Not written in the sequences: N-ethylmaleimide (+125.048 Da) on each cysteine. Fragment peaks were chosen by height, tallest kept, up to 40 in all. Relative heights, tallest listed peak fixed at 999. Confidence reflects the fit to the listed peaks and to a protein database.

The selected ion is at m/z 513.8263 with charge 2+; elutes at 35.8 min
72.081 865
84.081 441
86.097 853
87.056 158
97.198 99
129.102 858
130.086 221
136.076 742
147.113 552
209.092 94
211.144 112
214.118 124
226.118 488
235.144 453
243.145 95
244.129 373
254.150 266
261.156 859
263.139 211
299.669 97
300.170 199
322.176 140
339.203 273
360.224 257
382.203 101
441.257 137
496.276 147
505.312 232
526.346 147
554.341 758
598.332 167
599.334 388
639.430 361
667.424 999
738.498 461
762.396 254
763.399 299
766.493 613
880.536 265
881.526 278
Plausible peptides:
1. RGAVGIIVNK - 99%
PTMs: none
Calculated mass: 1025.6346 Da
Precursor error: +3.4 ppm
Matched intensity: 67%
Backbone bonds with an ion: 5 of 9
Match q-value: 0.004
Protein's organism: Caenorhabditis elegans
Specificity: one end was not made by the enzyme
Stretches of unproven order: R1-G5
Assignments: 147.11 = y1 | 261.16 = y2 | 360.22 = y3 | 441.26 = b5 | 554.34 = b6 | 667.42 = b7 | 766.49 = b8 | 880.54 = b9 | 129.10 = y1-18 | 130.09 = y1-17 | 243.15 = y2-18 | 244.13 = y2-17 | 526.35 = a6 | 639.43 = a7 | 738.50 = a8 | 505.31 = parent-17^2+ | 214.12 = int(VN) | 72.08 = imm. V | 84.08 = imm. K-17 | 86.10 = imm. L/I | 87.06 = imm. N

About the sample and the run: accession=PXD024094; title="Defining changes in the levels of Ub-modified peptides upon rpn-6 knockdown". The sample is from Caenorhabditis elegans. Worms lysed in urea, trypsin digested, diGly (K-ε-GG) antibody enrichment of Ub-peptides, C18 StageTip cleanup, label-free LC-MS/MS on Q Exactive Plus. Sample details: material: whole worms; genotype: wild type; time: day 5 of adulthood; extract: diGly (K-ε-GG) peptide enrichment; treatment: vector RNAi (control). Protease used: trypsin. Fragmentation: HCD.